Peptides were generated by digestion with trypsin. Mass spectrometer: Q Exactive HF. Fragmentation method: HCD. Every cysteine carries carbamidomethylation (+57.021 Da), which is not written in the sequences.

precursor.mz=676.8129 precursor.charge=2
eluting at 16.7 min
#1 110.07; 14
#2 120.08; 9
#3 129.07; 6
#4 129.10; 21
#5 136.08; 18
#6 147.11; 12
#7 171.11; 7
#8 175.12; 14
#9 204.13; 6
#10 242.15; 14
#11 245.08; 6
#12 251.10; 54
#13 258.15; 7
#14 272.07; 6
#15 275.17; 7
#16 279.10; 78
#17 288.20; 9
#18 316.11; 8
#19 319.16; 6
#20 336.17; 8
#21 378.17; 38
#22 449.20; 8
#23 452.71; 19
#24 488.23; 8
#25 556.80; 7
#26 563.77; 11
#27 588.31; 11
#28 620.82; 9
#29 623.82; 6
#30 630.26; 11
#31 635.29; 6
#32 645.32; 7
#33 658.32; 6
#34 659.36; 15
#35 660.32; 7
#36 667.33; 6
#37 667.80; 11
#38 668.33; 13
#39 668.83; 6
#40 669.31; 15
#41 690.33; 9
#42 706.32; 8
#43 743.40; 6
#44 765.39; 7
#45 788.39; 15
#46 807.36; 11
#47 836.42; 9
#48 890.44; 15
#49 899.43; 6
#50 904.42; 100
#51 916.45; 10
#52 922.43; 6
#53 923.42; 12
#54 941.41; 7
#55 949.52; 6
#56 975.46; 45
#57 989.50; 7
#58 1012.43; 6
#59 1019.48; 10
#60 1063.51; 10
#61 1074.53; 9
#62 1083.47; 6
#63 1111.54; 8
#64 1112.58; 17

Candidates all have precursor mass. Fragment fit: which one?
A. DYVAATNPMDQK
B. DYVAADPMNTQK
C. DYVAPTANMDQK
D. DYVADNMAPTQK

Pick C, DYVAPTANMDQK.

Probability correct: 0.99
Peak identities:
y1-H2O+	129.10
imm Y	136.08
y1+	147.11
int(VA)	171.11
a2+	251.10
y2-NH3+	258.15
y2+	275.17
b2+	279.10
b3+	378.17
b4+	449.20
y8++	452.71
y9++	488.23
int(PTANMD)	630.26
y5+	635.29
y6+	706.32
y7+	807.36
y8+	904.42
y9+	975.46
y10+	1074.53